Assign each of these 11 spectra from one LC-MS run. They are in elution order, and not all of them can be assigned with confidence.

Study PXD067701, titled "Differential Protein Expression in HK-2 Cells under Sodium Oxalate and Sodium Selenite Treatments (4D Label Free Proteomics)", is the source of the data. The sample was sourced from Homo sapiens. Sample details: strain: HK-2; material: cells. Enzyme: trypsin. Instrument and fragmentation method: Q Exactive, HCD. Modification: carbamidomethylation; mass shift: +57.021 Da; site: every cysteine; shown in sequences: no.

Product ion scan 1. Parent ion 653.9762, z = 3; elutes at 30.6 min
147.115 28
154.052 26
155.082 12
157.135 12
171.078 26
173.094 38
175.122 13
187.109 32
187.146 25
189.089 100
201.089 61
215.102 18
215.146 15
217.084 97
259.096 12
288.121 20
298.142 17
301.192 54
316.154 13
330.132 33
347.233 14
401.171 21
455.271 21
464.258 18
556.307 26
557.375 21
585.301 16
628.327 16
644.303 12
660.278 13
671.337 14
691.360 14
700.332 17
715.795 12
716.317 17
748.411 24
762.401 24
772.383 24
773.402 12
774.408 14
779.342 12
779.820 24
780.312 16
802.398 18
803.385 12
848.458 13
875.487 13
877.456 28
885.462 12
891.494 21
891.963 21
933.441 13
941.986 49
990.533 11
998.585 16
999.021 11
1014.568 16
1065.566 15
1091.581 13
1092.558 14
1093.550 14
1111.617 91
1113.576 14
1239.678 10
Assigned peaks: y1 +R 175.122; y4 +HLC 585.301; y5 +D 700.332; y10²⁺ 660.278; y11-NH3²⁺ 715.795; y12-NH3²⁺ 779.820
Candidate peptides:
- LGTIQQCCDAIDHLCR (prob. 40%)
- other (prob. 60%)
Neutral mass: 1958.907 Da

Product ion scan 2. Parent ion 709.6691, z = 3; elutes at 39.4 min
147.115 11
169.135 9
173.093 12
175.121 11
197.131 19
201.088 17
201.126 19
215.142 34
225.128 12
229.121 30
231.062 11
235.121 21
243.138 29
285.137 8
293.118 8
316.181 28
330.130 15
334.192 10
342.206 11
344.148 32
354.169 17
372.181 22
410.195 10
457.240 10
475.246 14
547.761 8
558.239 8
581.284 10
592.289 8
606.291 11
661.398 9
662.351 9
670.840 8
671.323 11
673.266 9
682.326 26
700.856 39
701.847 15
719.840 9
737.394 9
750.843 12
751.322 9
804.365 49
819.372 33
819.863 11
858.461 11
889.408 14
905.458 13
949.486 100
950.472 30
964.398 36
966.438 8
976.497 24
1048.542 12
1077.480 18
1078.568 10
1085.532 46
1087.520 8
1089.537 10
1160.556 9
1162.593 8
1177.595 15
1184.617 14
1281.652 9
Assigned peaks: y1 +R 175.121; y4 +EYN 581.284; y5 +T 682.326; y6 +H 819.372; y6²⁺ 410.195; y7 +F 966.438; y9²⁺ +GA 547.761; y12²⁺ +YQ(deam)D 751.322; y13²⁺ +H 819.863; b2 +VE 229.121; b3 +L 342.206; y9-NH3 1077.480; a2 201.126
Candidate peptides:
- VELFHYQ(deam)DGAFHTEYNR (prob. 60%)
- VELFHYQDGAFHTEYNR via the M+1 peak (prob. 35%)
Either deamidation, or the instrument picked a heavier isotope.
Taxon: Homo sapiens; Neutral mass: 2125.985 Da

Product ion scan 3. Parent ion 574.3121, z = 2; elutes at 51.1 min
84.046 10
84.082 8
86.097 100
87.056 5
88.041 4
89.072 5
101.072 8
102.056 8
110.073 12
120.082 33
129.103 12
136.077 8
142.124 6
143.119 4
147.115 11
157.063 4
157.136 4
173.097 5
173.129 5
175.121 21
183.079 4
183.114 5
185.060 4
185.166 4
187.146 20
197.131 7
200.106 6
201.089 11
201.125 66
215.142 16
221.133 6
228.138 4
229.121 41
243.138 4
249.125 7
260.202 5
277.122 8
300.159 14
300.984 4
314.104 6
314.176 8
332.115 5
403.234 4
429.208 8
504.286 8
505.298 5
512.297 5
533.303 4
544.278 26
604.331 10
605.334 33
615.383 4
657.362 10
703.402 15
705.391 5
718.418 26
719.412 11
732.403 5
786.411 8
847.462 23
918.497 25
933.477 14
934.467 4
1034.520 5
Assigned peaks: y1 +K 147.115; y5 544.278; y6 +L 657.362; y7 +E 786.411; y8 +F 933.477; y9 +T 1034.520; b2 +LT 215.142; b5 +FEL 604.331; y1-H2O 129.103; y2-NH3 201.125; y4-H2O 429.208; b2-H2O 197.131; a2 187.146; EL internal 243.138; TF internal 249.125; FE internal 277.122; imm(E-H2O) 84.046; imm(K-NH3) 84.082; imm(L/I) 86.097; imm(N) 87.056; imm(D) 88.041; imm(E) 102.056; imm(F) 120.082
Candidate peptides:
- LTFELPDNAK (prob. 45%)
- ITFELPDNAK (prob. 45%)
These differ only by I and L, which have the same mass.
Neutral mass: 1146.610 Da

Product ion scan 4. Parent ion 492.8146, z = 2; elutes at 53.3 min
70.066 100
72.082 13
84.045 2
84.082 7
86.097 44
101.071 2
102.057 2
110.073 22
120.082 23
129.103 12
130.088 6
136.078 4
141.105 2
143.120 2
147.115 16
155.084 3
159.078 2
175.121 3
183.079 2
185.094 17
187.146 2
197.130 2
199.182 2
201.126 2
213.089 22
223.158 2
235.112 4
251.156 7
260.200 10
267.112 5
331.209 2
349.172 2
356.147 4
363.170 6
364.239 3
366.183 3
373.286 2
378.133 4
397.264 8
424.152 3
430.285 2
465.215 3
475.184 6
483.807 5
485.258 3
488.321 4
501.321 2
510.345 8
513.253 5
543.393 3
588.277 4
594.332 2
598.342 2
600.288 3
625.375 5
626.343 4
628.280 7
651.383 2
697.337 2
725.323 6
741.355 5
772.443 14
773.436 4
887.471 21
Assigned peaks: y1 +K 147.115; y2 +L 260.200; y3 +I 373.286; y5 +AV 543.393; y1-H2O 129.103; y1-NH3 130.088; b2-NH3 183.079; b6-H2O 594.332; a1 101.071; p-H2O²⁺ 483.807; imm(V) 72.082; imm(E-H2O) 84.045; imm(K-NH3) 84.082; imm(L/I) 86.097; imm(E) 102.057
Candidate peptides:
- QAELAVILK (prob. 35%)
- other (prob. 65%)
Neutral mass: 983.615 Da

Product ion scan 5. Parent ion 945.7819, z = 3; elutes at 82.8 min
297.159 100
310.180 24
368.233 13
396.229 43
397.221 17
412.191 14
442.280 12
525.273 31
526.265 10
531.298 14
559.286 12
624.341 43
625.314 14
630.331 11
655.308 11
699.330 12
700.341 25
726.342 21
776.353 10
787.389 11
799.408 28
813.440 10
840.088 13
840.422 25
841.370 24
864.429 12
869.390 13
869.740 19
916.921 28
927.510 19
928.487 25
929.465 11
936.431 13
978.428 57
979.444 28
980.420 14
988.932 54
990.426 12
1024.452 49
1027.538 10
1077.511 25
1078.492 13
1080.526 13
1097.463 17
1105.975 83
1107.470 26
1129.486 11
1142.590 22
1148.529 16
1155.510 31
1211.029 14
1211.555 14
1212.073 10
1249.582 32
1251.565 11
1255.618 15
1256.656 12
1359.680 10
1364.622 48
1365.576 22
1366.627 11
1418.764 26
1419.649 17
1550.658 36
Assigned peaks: y2 +YK 310.180; y5 +SEE 655.308; y6 +A 726.342; y7 +D 841.370; y8 +H 978.428; y9 +V 1077.511; y10 +A 1148.529; y11 +T 1249.582; y12 +D 1364.622; y13 +W 1550.658; y16²⁺ +PNA 916.921; y18²⁺ +SG 988.932; y19²⁺ +A 1024.452; y20²⁺ +Y 1105.975; y21²⁺ +V 1155.510; b5 525.273; b6 +V 624.341; b7 +Y 787.389; y17-H2O²⁺ 936.431; y18-NH3²⁺ 980.420; y20-NH3²⁺ 1097.463; y22-NH3²⁺ 1211.029; b8-H2O 840.422; PAQ internal 297.159; PAQV internal 396.229; PAQVYA internal 630.331
Candidate peptides:
- LDPAQVYASGPNAWDTAVHDASEEYK via the M+1 peak (prob. 90%)
PTMs: none; Neutral mass: 2834.324 Da (M+1 peak)

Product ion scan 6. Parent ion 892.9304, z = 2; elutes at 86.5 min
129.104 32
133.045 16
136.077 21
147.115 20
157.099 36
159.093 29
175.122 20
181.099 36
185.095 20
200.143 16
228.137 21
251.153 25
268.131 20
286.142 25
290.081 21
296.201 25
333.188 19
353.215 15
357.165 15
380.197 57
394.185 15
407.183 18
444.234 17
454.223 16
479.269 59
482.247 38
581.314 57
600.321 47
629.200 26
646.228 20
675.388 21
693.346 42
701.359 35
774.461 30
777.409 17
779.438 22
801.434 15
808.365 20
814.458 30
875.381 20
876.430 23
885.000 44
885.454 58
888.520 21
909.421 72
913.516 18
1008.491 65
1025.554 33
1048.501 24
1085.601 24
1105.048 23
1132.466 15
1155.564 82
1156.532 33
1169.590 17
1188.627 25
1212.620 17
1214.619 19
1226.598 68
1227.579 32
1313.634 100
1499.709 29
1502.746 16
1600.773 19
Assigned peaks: y1 +R 175.122; y3 +SA 333.188; y6 +SSW 693.346; y7 +D 808.365; y8 +T 909.421; y9 +V 1008.491; y10 +F 1155.564; y11 +A 1226.598; y12 +S 1313.634; y13 +W 1499.709; y14 +T 1600.773; b2 +SP 185.095; b3 +T 286.142; b8 876.430; b3-H2O 268.131; b4-H2O 454.223; a2 157.099; imm(W) 159.093
Candidate peptides:
- SPTWSAFVTDSSWSAR (prob. 99%)
PTMs: none; Taxon: Homo sapiens; Neutral mass: 1783.846 Da; Specificity: one end was not made by the enzyme

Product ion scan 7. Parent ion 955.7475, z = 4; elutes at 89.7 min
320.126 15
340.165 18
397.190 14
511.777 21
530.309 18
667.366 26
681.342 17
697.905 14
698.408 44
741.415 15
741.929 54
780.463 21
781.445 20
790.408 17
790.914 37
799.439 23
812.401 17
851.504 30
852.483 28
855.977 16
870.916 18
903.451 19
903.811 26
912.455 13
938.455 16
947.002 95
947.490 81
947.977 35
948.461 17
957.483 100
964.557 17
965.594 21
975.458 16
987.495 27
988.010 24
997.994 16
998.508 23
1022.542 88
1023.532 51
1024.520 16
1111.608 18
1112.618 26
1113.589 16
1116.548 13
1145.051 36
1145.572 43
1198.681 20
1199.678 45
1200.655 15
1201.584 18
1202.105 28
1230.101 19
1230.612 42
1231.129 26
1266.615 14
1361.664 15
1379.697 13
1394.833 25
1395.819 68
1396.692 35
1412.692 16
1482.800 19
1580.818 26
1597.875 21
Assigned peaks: y7 812.401; y9 +PI 1022.542; y9²⁺ 511.777; y13 1361.664; y13²⁺ 681.342; b3 +GDF 320.126; b12 1412.692; b21²⁺ 1116.548; b22²⁺ +G 1145.051; b23²⁺ +L 1201.584; b24²⁺ +G 1230.101; b18-NH3²⁺ 957.483; b24²⁺ 13C 1230.612
Candidate peptides:
- GDFFPPERPQQLPHGLGGIGMGLGPGGQPIDANHLN(deam)K (prob. 20%)
- GDFFPPERPQQLPHGLGGIGMGLGPGGQPIDAN(deam)HLNK (prob. 10%)
- other (prob. 70%)
The doubt is over which residue is modified.
Neutral mass: 3818.961 Da

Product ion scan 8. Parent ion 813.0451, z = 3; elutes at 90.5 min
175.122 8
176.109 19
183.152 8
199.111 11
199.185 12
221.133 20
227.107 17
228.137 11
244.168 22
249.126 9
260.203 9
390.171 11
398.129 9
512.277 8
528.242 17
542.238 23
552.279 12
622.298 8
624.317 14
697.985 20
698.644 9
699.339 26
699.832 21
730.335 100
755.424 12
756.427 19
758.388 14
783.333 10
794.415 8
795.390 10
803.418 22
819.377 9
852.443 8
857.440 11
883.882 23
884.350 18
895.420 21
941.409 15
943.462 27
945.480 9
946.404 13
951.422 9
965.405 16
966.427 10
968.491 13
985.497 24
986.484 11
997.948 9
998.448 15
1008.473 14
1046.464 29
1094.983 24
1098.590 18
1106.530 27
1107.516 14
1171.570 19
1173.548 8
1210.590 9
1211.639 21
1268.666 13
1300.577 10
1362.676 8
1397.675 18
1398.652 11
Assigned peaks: y2 +LK 260.203; y8 943.462; y9 +Y 1106.530; y10²⁺ +H 622.298; y13²⁺ +SCF 819.377; y15²⁺ +ED 941.409; y16²⁺ +L 997.948; y17²⁺ +P 1046.464; y17³⁺ 697.985; y18²⁺ +P 1094.983; y18³⁺ 730.335; b2 +FT 249.126; a2 221.133; y16²⁺ 13C 998.448
Candidate peptides:
- FTPPLEDSCFHYGFN(deam)SNYLK (prob. 45%)
- FTPPLEDSCFHYGFNSN(deam)YLK (prob. 40%)
- other (prob. 15%)
The doubt is over which residue is modified.
Taxon: Homo sapiens; Neutral mass: 2436.113 Da

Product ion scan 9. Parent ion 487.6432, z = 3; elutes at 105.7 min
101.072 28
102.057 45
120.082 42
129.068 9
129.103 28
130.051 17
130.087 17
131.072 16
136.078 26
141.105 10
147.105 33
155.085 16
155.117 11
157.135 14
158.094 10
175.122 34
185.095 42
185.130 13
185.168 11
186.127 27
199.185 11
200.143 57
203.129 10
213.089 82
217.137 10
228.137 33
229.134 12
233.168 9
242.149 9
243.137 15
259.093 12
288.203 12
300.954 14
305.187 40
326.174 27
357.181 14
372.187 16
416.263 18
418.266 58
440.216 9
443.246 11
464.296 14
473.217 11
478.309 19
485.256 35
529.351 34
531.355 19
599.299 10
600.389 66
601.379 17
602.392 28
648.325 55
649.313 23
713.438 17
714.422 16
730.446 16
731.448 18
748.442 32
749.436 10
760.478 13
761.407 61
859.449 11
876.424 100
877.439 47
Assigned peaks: y1 +R 175.122; y2 +L 288.203; y3 +Q 416.263; y4 +L 529.351; y5 +A 600.389; b5 478.309; b8 +VNG 748.442; y1-NH3 158.094; b8-H2O 730.446; imm(Q) 101.072
Candidate peptides:
- IPPGLVNGLALQLR (prob. 90%)
PTMs: none; Taxon: Homo sapiens; Neutral mass: 1459.908 Da; Specificity: one end was not made by the enzyme

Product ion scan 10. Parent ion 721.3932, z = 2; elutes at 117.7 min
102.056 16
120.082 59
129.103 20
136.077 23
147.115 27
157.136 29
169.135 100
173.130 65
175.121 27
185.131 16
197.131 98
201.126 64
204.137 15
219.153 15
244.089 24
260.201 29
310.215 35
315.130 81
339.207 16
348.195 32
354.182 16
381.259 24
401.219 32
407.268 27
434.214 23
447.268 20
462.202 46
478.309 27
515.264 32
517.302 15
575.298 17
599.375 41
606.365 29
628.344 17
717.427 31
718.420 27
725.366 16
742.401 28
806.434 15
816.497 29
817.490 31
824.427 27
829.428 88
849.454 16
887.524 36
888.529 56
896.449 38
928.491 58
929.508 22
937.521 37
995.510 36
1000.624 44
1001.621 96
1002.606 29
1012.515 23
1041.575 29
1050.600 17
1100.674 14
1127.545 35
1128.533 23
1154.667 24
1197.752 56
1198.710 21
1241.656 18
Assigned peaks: y1 +K 147.115; y8 896.449; y9 +V 995.510; y11 +FV 1241.656; b2 +SI 201.126; b3 +F 348.195; b4 +V 447.268; y1-H2O 129.103; a2 173.130; imm(E) 102.056; imm(F) 120.082
Candidate peptides:
- SIFVVFDSIESAK (prob. 75%)
- other (prob. 25%)
Neutral mass: 1440.772 Da

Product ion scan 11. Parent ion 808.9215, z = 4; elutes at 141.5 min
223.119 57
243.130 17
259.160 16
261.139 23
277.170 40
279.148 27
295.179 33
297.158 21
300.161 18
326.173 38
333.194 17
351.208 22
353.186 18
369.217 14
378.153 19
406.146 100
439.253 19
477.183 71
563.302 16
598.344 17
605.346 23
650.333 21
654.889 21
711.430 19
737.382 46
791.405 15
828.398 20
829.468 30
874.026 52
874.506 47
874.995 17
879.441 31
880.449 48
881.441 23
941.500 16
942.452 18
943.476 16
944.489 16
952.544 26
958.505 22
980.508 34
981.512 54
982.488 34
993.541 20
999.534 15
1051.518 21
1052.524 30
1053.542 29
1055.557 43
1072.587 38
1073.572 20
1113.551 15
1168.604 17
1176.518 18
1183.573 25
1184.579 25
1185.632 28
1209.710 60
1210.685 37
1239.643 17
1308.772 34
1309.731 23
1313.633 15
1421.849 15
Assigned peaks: y8 952.544; y11 +GSL 1209.710; y11²⁺ 605.346; y12 +V 1308.772; y12²⁺ 654.889; y13 +L 1421.849; y13²⁺ 711.430; y16²⁺ +PDL 874.026; y26³⁺ 982.488
Candidate peptides:
- SLSGQMDVDENFYPDLLVGSLSDHIVLLR (prob. 60%)
- other (prob. 40%)
Neutral mass: 3231.657 Da